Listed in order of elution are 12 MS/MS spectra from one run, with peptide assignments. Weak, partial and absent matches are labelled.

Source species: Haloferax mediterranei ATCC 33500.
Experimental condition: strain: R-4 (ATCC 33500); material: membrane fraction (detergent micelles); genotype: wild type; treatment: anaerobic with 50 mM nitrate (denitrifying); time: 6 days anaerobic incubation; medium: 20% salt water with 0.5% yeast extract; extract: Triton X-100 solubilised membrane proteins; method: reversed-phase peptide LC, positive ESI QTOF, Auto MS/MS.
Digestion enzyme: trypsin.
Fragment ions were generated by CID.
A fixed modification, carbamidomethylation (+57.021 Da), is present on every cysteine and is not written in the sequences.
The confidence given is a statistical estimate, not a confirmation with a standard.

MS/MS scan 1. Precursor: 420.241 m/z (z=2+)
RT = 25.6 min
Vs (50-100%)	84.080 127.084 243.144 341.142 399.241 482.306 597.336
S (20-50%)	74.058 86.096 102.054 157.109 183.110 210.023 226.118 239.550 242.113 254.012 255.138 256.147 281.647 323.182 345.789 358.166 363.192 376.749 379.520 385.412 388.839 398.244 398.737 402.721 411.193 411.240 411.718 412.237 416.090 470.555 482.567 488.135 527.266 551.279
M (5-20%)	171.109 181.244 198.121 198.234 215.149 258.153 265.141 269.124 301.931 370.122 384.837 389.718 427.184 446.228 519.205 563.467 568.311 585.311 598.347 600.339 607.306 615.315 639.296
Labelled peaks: 482.306: y4 | 597.336: y5 +D | 243.144: b2 +AK(carb) | 358.166: b3 +D | 568.311: b5 +PI | 157.109: y1-H2O | 226.118: b2-NH3 | 341.142: b3-NH3 | 551.279: b5-NH3 | 215.149: a2 | 411.240: precursor-H2O 2+ | 86.096: immonium L/I
Best hit: AK(carb)DPIPR
Confidence: likely
Close rivals: (carb)-AKDPIPR - unlikely
The doubt is over which residue is modified.

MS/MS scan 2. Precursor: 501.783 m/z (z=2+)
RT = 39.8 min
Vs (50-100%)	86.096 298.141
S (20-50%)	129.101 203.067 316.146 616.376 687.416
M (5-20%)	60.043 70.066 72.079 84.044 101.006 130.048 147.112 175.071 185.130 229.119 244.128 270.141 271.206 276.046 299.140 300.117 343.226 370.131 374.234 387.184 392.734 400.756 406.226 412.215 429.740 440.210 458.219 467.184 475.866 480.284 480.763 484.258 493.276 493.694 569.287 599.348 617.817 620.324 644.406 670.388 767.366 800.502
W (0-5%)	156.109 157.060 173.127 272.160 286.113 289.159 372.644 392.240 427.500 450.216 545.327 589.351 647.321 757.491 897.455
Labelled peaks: 147.112: y1 +K | 374.234: y3 +LN | 616.376: y5 +AK(carb) | 687.416: y6 +A | 800.502: y7 +L | 400.756: y7 2+ | 203.067: b2 +DS | 316.146: b3 +L | 387.184: b4 +A | 458.219: b5 +A | 129.101: y1-H2O | 244.128: y2-NH3 | 599.348: y5-NH3 | 670.388: y6-NH3 | 392.240: y7-NH3 2+ | 298.141: b3-H2O | 440.210: b5-H2O | 175.071: a2 | 493.276: precursor-NH3 2+ | 185.130: LA internal | 272.160: SLA internal | 60.043: immonium S | 86.096: immonium L/I
Best hit: DSLAAK(carb)LNK
Confidence: probable
Close rivals: none found
Molecular formula: C42H75N13O15
Monoisotopic mass: 1001.5506 Da
Bonds covered: 6 of 8
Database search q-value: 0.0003

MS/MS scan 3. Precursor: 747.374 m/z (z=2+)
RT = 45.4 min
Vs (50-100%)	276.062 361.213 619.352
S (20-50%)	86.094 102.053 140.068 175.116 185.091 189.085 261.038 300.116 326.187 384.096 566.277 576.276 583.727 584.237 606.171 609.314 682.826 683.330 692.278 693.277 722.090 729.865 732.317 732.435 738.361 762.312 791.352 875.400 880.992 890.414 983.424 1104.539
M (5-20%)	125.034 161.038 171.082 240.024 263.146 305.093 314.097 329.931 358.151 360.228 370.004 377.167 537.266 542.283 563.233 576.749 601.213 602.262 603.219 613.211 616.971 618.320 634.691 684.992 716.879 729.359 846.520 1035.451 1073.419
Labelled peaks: none made
Best hit: unknown

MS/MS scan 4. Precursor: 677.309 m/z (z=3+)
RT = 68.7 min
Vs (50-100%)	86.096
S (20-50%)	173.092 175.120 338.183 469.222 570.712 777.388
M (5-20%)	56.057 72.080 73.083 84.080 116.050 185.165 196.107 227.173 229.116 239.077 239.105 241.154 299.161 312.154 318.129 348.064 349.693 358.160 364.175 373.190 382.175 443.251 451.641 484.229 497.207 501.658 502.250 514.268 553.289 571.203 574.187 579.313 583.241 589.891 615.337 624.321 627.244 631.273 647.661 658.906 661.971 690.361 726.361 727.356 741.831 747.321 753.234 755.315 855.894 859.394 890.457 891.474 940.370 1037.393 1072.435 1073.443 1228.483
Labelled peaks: 175.120: y1 +R | 338.183: y2 +Y | 469.222: y3 +M | 727.356: y5 +SK(carb) | 364.175: y5 2+ | 1072.435: y8 +DDD | 173.092: b2 +TA | 502.250: b5 +LDT | 615.337: b6 +L | 859.394: b8 +ED | 312.154: y4-NH3 2+ | 940.370: y7-NH3 | 726.361: b7-H2O | 358.160: LED internal | 443.251: LDTL internal | 72.080: immonium V | 86.096: immonium L/I
Best hit: TALDTLEDVDDDSK(carb)MYR
Confidence: probable
Close rivals: none found
Molecular formula: C83H132N22O35S
Monoisotopic mass: 2028.8946 Da
Bonds covered: 9 of 16
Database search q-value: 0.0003

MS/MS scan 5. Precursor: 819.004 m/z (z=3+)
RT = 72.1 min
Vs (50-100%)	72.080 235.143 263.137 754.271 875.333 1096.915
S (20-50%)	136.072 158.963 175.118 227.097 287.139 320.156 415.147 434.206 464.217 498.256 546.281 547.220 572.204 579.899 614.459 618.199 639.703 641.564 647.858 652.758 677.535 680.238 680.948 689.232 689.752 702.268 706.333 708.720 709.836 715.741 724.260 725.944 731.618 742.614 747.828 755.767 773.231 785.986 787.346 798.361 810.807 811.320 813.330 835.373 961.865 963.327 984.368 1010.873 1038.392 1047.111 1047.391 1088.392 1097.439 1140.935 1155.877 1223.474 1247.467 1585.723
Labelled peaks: 175.118: y1 +R | 706.333: y6 | 835.373: y7 +E | 961.865: y16 2+ | 1047.391: y18 2+ +GN | 1096.915: y19 2+ +V | 731.618: y19 3+ | 263.137: b2 +VY | 1038.392: y18-H2O 2+ | 235.143: a2 | 813.330: precursor-NH3 3+ | 320.156: YVG internal | 72.080: immonium V | 136.072: immonium Y
Best hit: VYVGNPYDEDGEMLEDTSLDR with a calcium ion in place of two protons (+37.947 Da); the site is not settled
Confidence: possible
Close rivals: none found

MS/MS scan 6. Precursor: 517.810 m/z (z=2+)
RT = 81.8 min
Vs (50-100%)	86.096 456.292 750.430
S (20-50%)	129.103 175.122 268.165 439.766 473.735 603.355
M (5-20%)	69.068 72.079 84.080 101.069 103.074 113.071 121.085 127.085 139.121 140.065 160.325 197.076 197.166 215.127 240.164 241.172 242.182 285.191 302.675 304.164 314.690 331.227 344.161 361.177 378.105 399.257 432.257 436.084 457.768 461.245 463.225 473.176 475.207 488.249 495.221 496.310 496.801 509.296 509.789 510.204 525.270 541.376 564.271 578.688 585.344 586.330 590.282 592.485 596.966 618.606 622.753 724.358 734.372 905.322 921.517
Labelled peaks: 175.122: y1 +R | 456.292: y4 +PAL | 603.355: y5 +F | 750.430: y6 +F | 439.766: y7 2+ +K | 285.191: b2 +(carb)-IK | 432.257: b3 +F | 586.330: y5-NH3 | 268.165: b2-NH3 | 129.103: a1 | 509.296: precursor-NH3 2+ | 84.080: immonium K-NH3 | 86.096: immonium L/I
Best hit: (carb)-IKFFPALR
Confidence: possible
Close rivals: IK(carb)FFPALR - possible
The doubt is over which residue is modified.

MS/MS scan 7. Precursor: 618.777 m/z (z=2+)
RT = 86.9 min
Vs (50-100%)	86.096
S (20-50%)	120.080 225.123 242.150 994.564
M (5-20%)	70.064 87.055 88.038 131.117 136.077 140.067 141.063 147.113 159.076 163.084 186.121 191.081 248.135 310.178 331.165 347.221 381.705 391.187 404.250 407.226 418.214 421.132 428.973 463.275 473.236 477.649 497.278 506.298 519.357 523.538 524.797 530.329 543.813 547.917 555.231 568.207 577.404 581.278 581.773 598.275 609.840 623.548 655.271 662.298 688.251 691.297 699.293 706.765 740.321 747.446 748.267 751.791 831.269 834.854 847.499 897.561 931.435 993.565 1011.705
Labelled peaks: 147.113: y1 +K | 310.178: y2 +Y | 407.226: y3 +P | 506.298: y4 +V | 191.081: b1 +(carb)-F | 421.132: b3 +DD | 568.207: b4 +F | 163.084: a1 | 70.064: immonium P | 88.038: immonium D | 120.080: immonium F | 136.077: immonium Y
Best hit: (carb)-FDDFYVPYK
Confidence: possible
Close rivals: none found

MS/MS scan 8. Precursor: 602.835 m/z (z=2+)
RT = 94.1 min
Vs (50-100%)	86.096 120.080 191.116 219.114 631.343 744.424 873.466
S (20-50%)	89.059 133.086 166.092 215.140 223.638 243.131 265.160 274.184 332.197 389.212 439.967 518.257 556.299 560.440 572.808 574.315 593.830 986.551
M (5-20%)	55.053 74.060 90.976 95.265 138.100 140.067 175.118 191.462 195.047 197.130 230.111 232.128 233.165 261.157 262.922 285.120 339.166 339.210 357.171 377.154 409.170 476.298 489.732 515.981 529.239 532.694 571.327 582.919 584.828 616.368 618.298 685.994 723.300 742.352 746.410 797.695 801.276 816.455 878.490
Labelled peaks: 175.118: y1 +R | 274.184: y2 +V | 389.212: y3 +N(deam) | 518.257: y4 +E | 631.343: y5 +L | 744.424: y6 +L | 873.466: y7 +E | 986.551: y8 +L | 219.114: b2 +AF | 332.197: b3 +L | 574.315: b5 +EL | 816.455: b7 +LE | 191.116: a2 | 593.830: precursor-H2O 2+ | 233.165: FL-CO internal | 261.157: FL internal | 86.096: immonium L/I | 120.080: immonium F
Best hit: AFLELLEN(deam)VR
Confidence: confident
Close rivals: none found
Molecular formula: C55H89N13O17
Monoisotopic mass: 1203.6499 Da
Bonds covered: 8 of 9
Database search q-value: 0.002

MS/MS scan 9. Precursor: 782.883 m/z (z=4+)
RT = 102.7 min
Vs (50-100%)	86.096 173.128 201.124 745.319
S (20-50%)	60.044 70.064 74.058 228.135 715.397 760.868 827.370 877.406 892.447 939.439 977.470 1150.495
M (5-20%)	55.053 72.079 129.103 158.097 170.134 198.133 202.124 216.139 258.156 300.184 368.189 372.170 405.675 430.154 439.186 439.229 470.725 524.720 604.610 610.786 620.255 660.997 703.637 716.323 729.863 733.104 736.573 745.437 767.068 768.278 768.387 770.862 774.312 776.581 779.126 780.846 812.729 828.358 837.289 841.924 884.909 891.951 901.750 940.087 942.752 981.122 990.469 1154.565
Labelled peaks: 827.370: y7 | 470.725: y8 2+ +L | 1154.565: y10 +TI | 891.951: y16 2+ | 877.406: y24 3+ | 201.124: b2 +SL | 1150.495: b11 | 405.675: y7-NH3 2+ | 768.387: y14-NH3 2+ | 60.044: a1 | 173.128: a2 | 430.154: EAND internal | 70.064: immonium P | 72.079: immonium V | 86.096: immonium L/I
Best hit: SLINAAEEANDPVTEDLAVTILADEEAHR, carrying a sodium ion in place of a proton (+21.982 Da) at an undetermined site
Confidence: unlikely
Close rivals: none found

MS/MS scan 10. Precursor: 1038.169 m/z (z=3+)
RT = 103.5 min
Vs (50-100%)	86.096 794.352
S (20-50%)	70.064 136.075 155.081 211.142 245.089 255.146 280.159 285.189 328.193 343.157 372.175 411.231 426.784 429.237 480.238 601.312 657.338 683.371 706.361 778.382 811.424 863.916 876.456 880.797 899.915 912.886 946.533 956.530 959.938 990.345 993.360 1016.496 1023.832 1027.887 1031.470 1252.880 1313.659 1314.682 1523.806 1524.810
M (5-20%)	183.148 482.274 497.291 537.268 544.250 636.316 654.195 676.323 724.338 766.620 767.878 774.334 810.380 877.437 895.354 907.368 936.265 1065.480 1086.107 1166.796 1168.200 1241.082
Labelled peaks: none made
Best hit: unidentified

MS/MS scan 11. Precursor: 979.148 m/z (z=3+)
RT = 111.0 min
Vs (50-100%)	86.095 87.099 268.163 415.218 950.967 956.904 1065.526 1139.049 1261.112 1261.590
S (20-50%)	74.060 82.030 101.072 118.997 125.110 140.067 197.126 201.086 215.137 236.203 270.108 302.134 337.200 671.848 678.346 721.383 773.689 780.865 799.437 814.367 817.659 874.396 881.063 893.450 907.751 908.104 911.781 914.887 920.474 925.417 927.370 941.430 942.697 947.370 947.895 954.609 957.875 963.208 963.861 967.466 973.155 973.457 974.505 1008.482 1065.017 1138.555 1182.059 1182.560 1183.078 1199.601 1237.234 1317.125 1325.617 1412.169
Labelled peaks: 799.437: y6 | 671.848: y11 2+ | 721.383: y12 2+ +V | 893.450: y16 2+ | 950.967: y17 2+ +N(deam) | 1008.482: y18 2+ +D | 1065.017: y19 2+ +L | 1138.555: y20 2+ +F | 1182.059: y21 2+ +S | 1261.112: y23 2+ +GT | 1325.617: y24 2+ +E | 215.137: b2 +IT | 415.218: b4 +AE | 920.474: b9 | 1317.125: y24-NH3 2+ | 197.126: b2-H2O | 268.163: b3-H2O | 973.155: precursor-H2O 3+ | 973.457: precursor-NH3 3+ | 302.134: TAE internal | 74.060: immonium T | 86.095: immonium L/I | 1065.526: y19 2+ isotope | 1139.049: y20 2+ isotope | 1182.560: y21 2+ isotope
Best hit: ITAEGTSFLDN(deam)AASDVLSDLDRPELER
Confidence: probable
Close rivals: none found
Molecular formula: C124H199N33O49
Monoisotopic mass: 2934.4094 Da
Bonds covered: 12 of 26
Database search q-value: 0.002

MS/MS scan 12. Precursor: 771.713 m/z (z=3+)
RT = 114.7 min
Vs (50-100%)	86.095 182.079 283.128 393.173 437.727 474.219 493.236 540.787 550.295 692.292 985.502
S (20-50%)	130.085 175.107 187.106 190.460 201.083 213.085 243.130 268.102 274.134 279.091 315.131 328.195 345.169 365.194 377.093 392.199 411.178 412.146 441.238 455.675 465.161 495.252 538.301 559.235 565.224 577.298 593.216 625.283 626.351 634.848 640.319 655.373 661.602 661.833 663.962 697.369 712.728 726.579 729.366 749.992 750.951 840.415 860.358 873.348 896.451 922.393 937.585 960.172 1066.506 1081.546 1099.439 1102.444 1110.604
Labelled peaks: 182.079: y1 +Y | 283.128: y2 +T | 625.283: y5 +DVQ | 474.219: b5 | 729.366: b8 +ALA | 985.502: b10 +QQ | 393.173: y3-H2O | 493.236: y4-NH3 | 640.319: b7-H2O | 840.415: b9-NH3 | 1081.546: b11-NH3 | 175.107: a2 | 315.131: GAAD internal | 465.161: ADYD internal | 86.095: immonium L/I
Best hit: TTAAEALAQQLIGAADYDVQTY
Confidence: probable
Close rivals: none found
Molecular formula: C101H157N25O37
Monoisotopic mass: 2312.1172 Da
Bonds covered: 6 of 21
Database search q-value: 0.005